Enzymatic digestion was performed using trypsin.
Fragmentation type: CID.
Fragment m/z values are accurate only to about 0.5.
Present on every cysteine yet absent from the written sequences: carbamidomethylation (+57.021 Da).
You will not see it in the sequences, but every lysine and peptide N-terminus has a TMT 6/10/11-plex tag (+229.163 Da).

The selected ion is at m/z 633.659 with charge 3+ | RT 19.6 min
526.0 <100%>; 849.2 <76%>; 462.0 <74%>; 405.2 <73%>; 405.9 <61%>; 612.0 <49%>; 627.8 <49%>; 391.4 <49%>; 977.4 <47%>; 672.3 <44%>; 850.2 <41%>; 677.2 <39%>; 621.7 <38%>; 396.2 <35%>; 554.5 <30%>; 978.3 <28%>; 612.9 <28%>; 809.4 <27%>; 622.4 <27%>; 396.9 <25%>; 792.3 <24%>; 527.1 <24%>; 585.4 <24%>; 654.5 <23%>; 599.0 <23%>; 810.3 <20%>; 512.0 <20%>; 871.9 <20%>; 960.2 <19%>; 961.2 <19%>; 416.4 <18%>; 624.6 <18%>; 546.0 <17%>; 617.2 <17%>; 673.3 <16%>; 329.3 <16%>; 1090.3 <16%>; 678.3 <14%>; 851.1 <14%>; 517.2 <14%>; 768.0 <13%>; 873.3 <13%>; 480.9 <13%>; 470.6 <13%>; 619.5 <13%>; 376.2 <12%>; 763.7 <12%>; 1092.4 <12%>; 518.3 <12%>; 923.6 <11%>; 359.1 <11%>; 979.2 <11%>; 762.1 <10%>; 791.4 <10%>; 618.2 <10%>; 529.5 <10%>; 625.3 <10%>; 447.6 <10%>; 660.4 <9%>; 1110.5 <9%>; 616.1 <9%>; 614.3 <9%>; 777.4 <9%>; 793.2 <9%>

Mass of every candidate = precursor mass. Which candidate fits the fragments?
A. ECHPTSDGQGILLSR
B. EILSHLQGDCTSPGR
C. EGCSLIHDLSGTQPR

Result: B, EILSHLQGDCTSPGR. Matched b and y ions stand at 4 for A, 20 for B and 4 for C.

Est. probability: 99%
Annotation:
- 526.0: b7(2+)
- 849.2: y8
- 462.0: b6(2+)
- 405.2: b5(2+)
- 612.0: b9(2+)
- 627.8: prec-H2O(3+)
- 977.4: y9
- 672.3: b4
- 850.2: y8+i
- 677.2: y6
- 554.5: b8(2+)
- 978.3: y9+i
- 809.4: b5
- 396.9: y7(2+)
- 792.3: y7
- 585.4: b3
- 546.0: y10(2+) or b8-NH3(2+)
- 673.3: b4+i
- 329.3: y3
- 1090.3: y10
- 678.3: y6+i
- 517.2: y5
- 359.1: b1
- 791.4: b5-H2O
- 614.3: y11(2+)
- 793.2: y7+i